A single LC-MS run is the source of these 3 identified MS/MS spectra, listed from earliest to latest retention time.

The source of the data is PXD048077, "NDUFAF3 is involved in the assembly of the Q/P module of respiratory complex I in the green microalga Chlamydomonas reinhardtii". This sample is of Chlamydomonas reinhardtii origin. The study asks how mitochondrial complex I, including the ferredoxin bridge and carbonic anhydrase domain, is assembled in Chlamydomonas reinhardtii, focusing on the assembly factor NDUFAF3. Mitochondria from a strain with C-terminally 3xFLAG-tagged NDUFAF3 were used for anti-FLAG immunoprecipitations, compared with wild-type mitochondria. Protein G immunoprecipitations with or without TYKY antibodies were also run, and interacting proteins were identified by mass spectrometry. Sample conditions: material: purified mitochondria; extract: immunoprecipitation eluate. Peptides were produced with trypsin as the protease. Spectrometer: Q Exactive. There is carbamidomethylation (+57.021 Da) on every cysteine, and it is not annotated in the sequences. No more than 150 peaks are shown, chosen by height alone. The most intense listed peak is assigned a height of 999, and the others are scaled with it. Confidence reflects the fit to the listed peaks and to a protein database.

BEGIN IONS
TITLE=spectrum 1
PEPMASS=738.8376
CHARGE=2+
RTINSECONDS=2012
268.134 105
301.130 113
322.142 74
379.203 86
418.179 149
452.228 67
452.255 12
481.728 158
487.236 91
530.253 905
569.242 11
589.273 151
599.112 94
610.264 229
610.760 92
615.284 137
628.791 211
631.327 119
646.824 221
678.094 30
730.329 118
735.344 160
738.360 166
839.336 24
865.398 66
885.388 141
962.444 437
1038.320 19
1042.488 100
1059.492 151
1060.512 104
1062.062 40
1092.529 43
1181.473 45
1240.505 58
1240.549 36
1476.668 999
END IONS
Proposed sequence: SGLCPPEFHYNR, probability 0.99
Precursor error: -0.6 ppm | Matched intensity: 65% | Taxon: Chlamydomonas reinhardtii | Neutral mass: 1475.661 Da | Residues the ladder does not order: S1-L3, E7-F8, Y10-R12
Peaks accounted for: 1476.668: parent, 530.253: y8^2, 962.444: y7, 610.264: y9^2, 481.728: y7^2, 589.273: y4, 1059.492: y8, 418.179: b4, 730.329: parent-NH3^2, 301.130: int. HY, 1042.488: y8-NH3, 610.760: y9^2 13C, 452.228: y3, 865.398: y6

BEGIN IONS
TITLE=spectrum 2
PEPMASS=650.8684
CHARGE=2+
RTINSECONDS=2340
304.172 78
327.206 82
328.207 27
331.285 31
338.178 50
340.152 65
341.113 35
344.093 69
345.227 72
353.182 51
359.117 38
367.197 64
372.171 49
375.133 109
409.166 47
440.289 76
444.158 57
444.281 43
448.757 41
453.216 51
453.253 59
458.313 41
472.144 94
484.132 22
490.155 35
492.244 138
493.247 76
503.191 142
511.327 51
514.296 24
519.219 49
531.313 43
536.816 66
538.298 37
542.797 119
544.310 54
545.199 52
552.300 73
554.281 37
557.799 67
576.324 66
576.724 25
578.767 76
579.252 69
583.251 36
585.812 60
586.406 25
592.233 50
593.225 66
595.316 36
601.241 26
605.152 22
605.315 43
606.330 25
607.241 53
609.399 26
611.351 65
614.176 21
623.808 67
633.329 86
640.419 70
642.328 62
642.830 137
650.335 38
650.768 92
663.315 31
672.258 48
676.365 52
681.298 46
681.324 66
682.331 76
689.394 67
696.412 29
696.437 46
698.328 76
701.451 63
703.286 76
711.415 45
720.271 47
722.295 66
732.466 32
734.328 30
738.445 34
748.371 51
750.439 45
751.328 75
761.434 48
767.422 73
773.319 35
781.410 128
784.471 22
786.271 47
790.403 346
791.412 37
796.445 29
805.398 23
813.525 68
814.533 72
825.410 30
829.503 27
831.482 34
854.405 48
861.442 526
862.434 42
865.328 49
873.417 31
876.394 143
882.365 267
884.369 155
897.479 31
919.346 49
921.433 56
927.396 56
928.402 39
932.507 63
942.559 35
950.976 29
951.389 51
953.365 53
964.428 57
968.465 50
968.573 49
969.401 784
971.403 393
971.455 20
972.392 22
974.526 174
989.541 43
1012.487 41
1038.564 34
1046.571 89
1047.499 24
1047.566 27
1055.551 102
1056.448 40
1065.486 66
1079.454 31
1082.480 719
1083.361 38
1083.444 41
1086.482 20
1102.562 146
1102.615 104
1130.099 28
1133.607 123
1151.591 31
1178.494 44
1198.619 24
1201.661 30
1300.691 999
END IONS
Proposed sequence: VVQLANALETSR, probability 0.99
Precursor error: +5.8 ppm | Matched intensity: 15% | Taxon: Chlamydomonas reinhardtii | Neutral mass: 1299.722 Da | Residues the ladder does not order: V2-Q3, E9-R12
Peaks accounted for: 861.442: y8, 790.403: y7, 974.526: y9, 492.244: y4, 542.797: y10-H2O^2, 327.206: b3, 440.289: b4, 493.247: y4 13C, 676.365: y6, 511.327: b5, 605.315: y5, 791.412: y7 13C, 1201.661: y11, 696.412: b7, 328.207: b3 13C

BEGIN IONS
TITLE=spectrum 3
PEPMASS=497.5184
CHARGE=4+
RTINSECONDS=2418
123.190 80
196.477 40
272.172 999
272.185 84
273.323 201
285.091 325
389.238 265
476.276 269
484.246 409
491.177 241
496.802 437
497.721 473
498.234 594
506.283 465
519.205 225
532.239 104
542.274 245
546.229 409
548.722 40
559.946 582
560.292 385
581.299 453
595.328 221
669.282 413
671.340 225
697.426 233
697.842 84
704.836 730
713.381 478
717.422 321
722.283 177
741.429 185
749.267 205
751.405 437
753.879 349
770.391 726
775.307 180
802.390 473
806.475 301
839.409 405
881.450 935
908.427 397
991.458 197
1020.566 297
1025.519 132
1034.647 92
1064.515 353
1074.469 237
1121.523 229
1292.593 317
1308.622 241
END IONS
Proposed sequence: IPVVWDEQHIGKTPDPR, probability 0.90
Precursor error: +6.1 ppm | Matched intensity: 19% | Taxon: Chlamydomonas reinhardtii | Neutral mass: 1986.044 Da | Residues the ladder does not order: I1-V3, V4-Q8, H9-G11, K12-T13, P14-D15, P16-R17
Peaks accounted for: 272.172: y2, 559.946: y14^3, 713.381: y6, 484.246: y4, 839.409: y14^2, 1020.566: y9